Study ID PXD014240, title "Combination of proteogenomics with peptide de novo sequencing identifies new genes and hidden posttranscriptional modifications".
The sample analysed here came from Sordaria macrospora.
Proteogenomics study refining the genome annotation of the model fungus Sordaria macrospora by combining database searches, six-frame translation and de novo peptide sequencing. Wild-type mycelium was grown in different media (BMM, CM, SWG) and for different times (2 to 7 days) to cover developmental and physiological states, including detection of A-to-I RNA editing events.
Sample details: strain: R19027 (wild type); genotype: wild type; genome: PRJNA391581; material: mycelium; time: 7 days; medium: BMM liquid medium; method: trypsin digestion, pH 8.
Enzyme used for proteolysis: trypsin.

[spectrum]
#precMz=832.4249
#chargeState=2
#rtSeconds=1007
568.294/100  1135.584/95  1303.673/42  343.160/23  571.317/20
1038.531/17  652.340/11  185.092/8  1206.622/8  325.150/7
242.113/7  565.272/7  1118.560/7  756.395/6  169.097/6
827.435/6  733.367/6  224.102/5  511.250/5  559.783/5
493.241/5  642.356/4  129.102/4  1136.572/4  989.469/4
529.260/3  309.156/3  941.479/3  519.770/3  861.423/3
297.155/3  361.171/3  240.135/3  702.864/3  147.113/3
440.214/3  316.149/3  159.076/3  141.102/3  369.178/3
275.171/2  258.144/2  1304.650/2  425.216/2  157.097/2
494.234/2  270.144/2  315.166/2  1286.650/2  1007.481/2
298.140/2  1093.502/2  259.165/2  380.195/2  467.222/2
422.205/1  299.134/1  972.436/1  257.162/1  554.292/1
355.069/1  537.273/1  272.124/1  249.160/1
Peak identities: y1 at 147.113 | y2 at 275.171 | y5 at 571.317 | y6 at 642.356 | y7 at 756.395 | y8 at 827.435 | y9 at 941.479 | y10 at 1038.531 | y10^2 at 519.770 | y11 at 1135.584 | y11^2 at 568.294 | y12 at 1206.622 | y13 at 1303.673 | y13^2 at 652.340 | y14^2 at 702.864 | b2 at 159.076 | b4 at 361.171 | b6 at 529.260 | y1-H2O at 129.102 | y2-H2O at 257.162 | y2-NH3 at 258.144 | y5-NH3 at 554.292 | y11-NH3 at 1118.560 | y11-NH3^2 at 559.783 | y13-NH3 at 1286.650 | b3-H2O at 242.113 | b4-H2O at 343.160 | b5-H2O at 440.214 | b6-H2O at 511.250 | PA-CO internal at 141.102 | PA internal at 169.097 | APA internal at 240.135 | TPA internal at 270.144 | PAQ internal at 297.155 | PPN internal at 309.156 | APPN internal at 380.195 | PAQQ internal at 425.216 | PPNAN internal at 494.234 | PPNANA internal at 565.272
Plausible peptides:
  ASTTPAPPNANAPAQQK (0.99)
Calculated monoisotopic mass: 1662.8325 Da; Cleavages seen: 13 of 16; Neutral mass: 1662.835 Da; Cleavage: one end was not made by the enzyme; Order not fixed by the main ion series: A1-S2, P13-Q15